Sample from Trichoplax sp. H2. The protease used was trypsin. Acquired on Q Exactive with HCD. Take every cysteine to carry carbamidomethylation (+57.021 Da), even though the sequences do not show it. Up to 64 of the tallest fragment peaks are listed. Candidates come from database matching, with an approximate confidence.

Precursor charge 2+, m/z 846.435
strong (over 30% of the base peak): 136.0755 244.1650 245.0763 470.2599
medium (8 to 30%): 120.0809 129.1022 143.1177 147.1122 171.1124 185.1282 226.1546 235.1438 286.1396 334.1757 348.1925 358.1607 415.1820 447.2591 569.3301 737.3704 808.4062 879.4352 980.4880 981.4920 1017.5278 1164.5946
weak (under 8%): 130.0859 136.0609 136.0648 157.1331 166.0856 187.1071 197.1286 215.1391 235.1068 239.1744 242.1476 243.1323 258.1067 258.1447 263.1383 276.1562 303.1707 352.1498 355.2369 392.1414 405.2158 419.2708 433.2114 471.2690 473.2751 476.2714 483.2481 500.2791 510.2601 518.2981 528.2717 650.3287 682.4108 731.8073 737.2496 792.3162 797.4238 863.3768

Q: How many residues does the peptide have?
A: Residue count: 15.

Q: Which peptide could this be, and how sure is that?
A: GLDELFGYDLVPEPK (prob. 0.90)

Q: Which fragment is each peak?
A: 147.1122 y1, 244.1650 y2, 470.2599 y4, 569.3301 y5, 682.4108 y6, 1017.5278 y9, 1164.5946 y10, 171.1124 b2, 286.1396 b3, 415.1820 b4, 528.2717 b5, 129.1022 y1-H2O, 130.0859 y1-NH3, 226.1546 y2-H2O, 510.2601 b5-H2O, 143.1177 a2, 258.1447 a3, 197.1286 VP internal, 215.1391 EL-CO internal, 243.1323 EL internal, 245.0763 DE internal, 358.1607 LDE internal, 120.0809 F immonium, 136.0755 Y immonium
Looks chimeric with: LAYVALDFEQEM[+15.9949]QTAASSSSLEK (3+, m/z 845.40): 185.1282 b2, 276.1562 y2, 348.1925 b3, 447.2591 b4, 476.2714 y4, 518.2981 b5, 737.3704 y7, 808.4062 y8, 879.4352 y9, 980.4880 y10